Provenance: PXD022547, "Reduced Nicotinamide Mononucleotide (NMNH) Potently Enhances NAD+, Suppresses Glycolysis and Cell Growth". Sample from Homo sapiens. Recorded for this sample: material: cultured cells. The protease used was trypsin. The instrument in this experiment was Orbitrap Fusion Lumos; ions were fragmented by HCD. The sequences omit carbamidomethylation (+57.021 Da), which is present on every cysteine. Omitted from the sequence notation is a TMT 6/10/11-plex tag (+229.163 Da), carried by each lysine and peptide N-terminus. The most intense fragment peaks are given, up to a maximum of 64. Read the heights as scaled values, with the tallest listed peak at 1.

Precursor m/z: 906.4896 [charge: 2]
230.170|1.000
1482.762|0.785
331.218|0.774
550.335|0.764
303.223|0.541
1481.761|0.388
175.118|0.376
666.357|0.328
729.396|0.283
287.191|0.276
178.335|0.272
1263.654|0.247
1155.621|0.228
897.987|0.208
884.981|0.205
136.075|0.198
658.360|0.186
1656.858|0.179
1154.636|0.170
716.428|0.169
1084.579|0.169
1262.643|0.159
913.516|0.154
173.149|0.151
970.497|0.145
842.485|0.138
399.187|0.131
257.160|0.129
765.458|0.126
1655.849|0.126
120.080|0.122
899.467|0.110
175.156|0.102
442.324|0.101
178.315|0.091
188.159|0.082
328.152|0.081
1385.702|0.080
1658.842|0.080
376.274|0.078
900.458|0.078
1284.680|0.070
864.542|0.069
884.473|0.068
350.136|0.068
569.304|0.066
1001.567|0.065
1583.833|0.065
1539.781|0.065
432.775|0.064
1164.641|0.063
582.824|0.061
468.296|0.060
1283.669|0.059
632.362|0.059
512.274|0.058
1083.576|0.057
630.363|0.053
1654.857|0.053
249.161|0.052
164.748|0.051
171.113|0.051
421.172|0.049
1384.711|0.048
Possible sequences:
- TPTEALASFDYIVR	almost certain, 99%
Modifications: only the fixed ones; Elemental formula: C80[13C]4H131N18[15N]O25; Theoretical neutral mass: 1810.9668 Da; Backbone bonds with an ion: 9 of 13; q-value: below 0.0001; From protein: Prostaglandin E synthase 2 (PTGES2, Q9H7Z7); Residues: 253-266; Organism: Homo sapiens
Assignments: 230.170 [tag ion]; 331.218 [b1]; 550.335 [y4]; 303.223 [a1]; 1481.761 [y13]; 175.118 [y1]; 729.396 [b5]; 897.987 [p-17^2]; 136.075 [Imm-Y]; 658.360 [b4]; 1262.643 [b10]; 913.516 [b7]; 970.497 [y8]; 842.485 [b6]; 399.187 [PTEA internal]; 257.160 [y2-17]; 120.080 [Imm-F]; 899.467 [y7]; 328.152 [PTE internal]; 1284.680 [y11 isotope]; 350.136 [SFD internal]; 569.304 [y10-17^2]; 1283.669 [y11]; 512.274 [PTEAL internal]; 1083.576 [y9]; 630.363 [a4]; 421.172 [ASFD internal]; 1384.711 [y12]